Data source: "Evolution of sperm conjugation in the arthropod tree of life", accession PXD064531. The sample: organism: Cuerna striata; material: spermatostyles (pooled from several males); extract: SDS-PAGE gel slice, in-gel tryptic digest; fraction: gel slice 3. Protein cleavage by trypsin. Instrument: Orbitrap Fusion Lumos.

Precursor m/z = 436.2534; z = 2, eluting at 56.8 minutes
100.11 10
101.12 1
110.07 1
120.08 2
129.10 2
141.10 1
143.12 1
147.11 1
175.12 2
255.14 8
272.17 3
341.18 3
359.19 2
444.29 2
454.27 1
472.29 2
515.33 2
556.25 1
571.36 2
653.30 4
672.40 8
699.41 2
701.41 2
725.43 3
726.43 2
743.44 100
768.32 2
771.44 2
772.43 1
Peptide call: GADLAIVGR, fairly high
Modifications: none; Intensity explained: 64%; Bonds covered: 4 of 8; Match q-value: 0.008; Measured neutral mass: 870.492 Da; Residues whose order the peaks leave open: G1-A2, D3-L4, I6-G8
Peak annotations:
743.44  y7
725.43  y7-H2O
175.12  y1
515.33  y5
444.29  y4
726.43  y7-NH3